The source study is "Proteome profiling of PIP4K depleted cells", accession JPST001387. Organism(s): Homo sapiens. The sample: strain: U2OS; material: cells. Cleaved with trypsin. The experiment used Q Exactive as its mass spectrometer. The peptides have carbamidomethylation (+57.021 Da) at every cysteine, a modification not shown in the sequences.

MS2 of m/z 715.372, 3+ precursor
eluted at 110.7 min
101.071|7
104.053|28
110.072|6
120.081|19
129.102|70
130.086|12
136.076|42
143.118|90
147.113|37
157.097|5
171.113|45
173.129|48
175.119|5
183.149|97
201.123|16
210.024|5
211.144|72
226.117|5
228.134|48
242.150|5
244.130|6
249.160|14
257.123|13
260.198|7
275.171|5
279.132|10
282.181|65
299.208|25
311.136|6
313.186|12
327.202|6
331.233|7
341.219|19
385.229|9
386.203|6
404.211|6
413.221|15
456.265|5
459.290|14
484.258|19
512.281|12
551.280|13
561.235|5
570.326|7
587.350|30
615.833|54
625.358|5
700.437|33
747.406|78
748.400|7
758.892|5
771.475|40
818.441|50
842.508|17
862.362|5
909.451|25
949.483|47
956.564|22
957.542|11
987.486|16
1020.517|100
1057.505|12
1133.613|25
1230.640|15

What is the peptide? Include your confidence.
* GLGVDSVDKDAMNAAIQQAIK (almost certain)

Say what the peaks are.
  101.071 Imm-Q
  104.053 Imm-M
  129.102 y1-H2O+
  130.086 y1-NH3+
  143.118 a2+
  147.113 y1+
  171.113 b2+
  228.134 b3+
  257.123 internal-NAA
  260.198 y2+
  299.208 a4+
  313.186 internal-AIQ
  327.202 b4+
  331.233 y3+
  459.290 y4+
  570.326 y5-NH3+
  587.350 y5+
  700.437 y6+
  758.892 y14++
  771.475 y7+
  842.508 y8+
  909.451 y17++
  956.564 y9+
  987.486 y19++
  1057.505 b11+
Probable second peptide in the scan: SIPLAMAPVFEQK (2+), giving b2+ 201.123, y2+ 275.171, y3+ 404.211, y4+ 551.280, y6+ 747.406, y7+ 818.441, y8+ 949.483, y9+ 1020.517